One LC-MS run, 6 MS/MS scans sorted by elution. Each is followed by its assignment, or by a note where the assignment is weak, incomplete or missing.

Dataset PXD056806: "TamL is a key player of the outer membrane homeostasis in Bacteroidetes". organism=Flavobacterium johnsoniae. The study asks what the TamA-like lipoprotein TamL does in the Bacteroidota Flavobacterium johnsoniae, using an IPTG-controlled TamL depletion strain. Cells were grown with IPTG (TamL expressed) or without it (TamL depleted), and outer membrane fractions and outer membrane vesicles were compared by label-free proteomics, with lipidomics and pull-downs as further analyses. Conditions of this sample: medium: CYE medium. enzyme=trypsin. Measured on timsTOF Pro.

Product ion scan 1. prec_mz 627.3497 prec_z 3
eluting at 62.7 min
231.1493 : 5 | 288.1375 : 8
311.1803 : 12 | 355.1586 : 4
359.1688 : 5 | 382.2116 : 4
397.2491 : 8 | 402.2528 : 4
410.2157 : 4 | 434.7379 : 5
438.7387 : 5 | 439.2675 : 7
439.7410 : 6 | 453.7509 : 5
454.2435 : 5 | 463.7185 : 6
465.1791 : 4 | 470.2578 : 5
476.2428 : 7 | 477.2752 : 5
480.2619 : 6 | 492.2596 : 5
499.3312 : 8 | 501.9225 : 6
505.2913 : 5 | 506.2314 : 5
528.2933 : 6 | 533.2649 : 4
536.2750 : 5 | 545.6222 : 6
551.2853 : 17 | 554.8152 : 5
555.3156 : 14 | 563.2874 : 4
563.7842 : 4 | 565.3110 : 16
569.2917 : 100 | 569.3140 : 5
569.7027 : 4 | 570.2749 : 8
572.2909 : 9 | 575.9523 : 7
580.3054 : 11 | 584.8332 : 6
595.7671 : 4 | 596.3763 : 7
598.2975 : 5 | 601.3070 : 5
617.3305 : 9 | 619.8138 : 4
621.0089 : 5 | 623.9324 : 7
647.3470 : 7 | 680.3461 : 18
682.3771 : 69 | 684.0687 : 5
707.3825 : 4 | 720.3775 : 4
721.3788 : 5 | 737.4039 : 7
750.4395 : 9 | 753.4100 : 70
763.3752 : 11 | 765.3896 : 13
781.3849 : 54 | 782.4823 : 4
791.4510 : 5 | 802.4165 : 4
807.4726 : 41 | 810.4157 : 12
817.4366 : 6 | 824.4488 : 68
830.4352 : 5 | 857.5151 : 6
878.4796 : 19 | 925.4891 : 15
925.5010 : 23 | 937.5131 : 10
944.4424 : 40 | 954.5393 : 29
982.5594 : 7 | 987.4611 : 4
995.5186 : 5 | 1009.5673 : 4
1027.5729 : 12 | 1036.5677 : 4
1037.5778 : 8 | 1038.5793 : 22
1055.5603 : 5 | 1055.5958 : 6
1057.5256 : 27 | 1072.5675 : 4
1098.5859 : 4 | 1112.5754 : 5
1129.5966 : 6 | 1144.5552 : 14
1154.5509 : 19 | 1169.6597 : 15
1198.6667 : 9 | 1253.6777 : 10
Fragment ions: nothing assigned
Interpretation: no reliable match
Some peaks fit a peptide that may have been co-isolated: VKPNPTIGFTAALGTTYK (3+), giving 439.27 -> b4, 569.29 -> y5, 682.38 -> y6, 753.41 -> y7, 807.47 -> b8, 824.45 -> y8, 925.50 -> y9, 954.54 -> b9, 1072.57 -> y10, 1129.60 -> y11

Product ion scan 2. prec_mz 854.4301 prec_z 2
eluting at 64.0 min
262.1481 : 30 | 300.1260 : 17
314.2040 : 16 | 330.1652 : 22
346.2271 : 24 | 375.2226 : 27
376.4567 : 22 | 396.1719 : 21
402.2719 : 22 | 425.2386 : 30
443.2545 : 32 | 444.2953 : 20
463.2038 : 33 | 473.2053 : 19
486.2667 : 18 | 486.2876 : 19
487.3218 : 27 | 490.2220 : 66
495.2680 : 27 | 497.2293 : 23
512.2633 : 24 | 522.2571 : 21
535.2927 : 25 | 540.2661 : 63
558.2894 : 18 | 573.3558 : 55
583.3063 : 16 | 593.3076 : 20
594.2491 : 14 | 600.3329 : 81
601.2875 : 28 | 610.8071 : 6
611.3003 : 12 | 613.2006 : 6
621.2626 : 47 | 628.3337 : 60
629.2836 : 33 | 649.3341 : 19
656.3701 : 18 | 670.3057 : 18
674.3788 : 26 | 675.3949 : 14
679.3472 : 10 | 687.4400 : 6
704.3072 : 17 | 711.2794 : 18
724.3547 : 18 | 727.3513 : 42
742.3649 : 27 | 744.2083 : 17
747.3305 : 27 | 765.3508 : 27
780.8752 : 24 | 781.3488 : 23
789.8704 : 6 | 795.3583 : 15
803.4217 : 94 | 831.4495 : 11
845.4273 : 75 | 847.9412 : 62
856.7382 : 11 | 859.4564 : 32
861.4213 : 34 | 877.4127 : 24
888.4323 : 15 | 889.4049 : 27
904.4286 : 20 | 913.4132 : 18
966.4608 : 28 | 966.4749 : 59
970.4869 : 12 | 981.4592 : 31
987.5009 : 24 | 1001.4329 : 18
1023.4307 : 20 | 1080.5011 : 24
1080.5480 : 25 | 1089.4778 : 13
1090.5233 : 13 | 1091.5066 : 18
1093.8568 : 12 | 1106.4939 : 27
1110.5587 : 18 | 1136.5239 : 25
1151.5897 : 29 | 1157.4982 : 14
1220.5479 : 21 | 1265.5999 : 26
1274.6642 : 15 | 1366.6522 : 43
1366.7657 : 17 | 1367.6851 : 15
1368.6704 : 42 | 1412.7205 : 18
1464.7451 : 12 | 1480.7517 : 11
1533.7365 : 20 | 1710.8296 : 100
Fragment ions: nothing assigned
Interpretation: not identified

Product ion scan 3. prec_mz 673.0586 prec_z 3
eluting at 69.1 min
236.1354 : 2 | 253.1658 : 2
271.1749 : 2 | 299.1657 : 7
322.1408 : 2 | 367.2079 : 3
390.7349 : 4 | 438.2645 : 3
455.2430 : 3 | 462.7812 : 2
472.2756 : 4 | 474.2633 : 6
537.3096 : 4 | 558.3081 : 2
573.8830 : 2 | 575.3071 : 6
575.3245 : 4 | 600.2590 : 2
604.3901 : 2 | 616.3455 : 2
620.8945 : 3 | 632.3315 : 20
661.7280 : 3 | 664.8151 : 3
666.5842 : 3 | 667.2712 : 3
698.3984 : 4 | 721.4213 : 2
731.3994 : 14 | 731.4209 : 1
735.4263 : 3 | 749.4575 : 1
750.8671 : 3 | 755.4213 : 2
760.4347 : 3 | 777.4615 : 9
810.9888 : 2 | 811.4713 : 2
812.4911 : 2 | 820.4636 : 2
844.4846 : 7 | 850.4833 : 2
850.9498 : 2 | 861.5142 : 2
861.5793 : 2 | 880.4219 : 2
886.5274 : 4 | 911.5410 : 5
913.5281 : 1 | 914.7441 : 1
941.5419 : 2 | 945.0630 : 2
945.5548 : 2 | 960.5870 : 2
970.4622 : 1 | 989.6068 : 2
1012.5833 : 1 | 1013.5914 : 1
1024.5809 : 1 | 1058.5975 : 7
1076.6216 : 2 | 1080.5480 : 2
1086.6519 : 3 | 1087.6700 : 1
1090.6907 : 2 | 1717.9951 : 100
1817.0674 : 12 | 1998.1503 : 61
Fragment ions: nothing assigned
Interpretation: none found
Some peaks fit a peptide that may have been co-isolated: QAVPLIRPEAPIVGTGLER (3+), giving 474.26 -> y4, 632.33 -> y6, 731.40 -> y7, 844.48 -> y8, 941.54 -> y9, 1012.58 -> y10, 1718.00 -> y16, 1817.07 -> y17

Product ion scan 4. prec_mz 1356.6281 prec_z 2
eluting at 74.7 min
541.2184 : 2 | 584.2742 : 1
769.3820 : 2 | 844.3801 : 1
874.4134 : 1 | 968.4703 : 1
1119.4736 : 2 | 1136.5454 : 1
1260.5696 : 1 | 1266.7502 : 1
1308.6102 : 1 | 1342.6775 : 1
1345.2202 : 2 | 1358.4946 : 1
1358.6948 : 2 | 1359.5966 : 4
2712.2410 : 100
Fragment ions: nothing assigned
Interpretation: no peptide assigned

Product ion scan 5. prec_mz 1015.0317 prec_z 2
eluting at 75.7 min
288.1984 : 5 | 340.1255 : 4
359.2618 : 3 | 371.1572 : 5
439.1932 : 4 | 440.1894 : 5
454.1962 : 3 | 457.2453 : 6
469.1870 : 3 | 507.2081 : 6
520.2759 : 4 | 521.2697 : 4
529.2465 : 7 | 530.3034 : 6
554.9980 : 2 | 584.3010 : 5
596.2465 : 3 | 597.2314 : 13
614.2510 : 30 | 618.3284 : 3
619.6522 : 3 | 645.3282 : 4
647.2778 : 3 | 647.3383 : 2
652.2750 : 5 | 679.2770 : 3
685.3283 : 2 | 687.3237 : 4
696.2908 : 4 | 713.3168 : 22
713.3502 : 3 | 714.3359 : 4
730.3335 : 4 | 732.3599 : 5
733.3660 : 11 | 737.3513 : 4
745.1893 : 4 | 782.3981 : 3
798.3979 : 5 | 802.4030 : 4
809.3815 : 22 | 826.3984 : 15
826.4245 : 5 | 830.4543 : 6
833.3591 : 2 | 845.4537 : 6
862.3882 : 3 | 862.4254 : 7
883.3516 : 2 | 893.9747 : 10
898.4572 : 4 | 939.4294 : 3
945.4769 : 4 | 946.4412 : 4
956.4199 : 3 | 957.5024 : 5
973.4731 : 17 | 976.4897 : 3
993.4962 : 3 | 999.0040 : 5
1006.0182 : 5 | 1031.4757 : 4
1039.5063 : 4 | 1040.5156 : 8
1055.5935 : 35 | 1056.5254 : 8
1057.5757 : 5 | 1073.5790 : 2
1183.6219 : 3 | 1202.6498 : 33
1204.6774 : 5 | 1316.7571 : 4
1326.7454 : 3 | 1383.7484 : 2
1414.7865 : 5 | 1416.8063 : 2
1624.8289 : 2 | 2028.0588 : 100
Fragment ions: nothing assigned
Interpretation: unidentified
Some peaks fit a peptide that may have been co-isolated: NGAQNEVIFPIISDGNAIR (2+), giving 530.30 -> y5, 614.25 -> b6, 645.33 -> y6, 713.32 -> b7, 732.36 -> y7, 973.47 -> b9, 1202.65 -> y11

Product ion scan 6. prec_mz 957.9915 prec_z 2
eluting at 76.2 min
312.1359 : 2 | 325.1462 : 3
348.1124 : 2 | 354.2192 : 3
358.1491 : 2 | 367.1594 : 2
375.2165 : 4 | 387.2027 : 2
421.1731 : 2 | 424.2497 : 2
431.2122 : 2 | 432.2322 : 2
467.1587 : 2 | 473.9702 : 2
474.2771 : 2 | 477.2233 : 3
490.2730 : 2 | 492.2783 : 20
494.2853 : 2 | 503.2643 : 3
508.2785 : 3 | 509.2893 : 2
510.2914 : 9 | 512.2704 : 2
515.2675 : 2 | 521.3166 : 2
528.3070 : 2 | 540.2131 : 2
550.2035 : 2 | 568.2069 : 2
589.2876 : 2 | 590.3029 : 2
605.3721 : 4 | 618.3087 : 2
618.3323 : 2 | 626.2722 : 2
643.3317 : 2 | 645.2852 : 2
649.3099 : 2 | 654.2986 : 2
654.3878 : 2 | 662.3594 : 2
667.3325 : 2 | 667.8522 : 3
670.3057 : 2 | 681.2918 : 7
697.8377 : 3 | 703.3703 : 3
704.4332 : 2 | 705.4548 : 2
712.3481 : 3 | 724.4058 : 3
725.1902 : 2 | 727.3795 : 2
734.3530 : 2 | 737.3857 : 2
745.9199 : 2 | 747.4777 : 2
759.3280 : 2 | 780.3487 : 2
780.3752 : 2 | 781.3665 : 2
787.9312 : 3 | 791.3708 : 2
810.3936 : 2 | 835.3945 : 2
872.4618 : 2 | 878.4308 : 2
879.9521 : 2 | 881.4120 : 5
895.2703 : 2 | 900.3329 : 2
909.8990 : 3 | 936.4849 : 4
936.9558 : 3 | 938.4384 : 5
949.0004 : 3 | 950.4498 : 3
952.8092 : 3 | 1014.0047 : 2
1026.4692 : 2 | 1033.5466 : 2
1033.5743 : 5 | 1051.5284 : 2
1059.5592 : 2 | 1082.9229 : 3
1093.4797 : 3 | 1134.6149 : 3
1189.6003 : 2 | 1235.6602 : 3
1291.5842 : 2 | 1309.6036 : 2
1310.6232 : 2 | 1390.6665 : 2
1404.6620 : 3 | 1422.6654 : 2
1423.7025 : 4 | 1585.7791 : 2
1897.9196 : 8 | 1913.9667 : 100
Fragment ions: nothing assigned
Interpretation: unknown
Some peaks fit a peptide that may have been co-isolated: TGFDM[Oxidation]IVTGSGQVIPFTK (2+), giving 421.17 -> b4, 492.28 -> y4, 568.21 -> b5, 681.29 -> b6, 704.43 -> y6, 881.41 -> b8, 1033.57 -> y10, 1134.61 -> y11, 1309.60 -> b13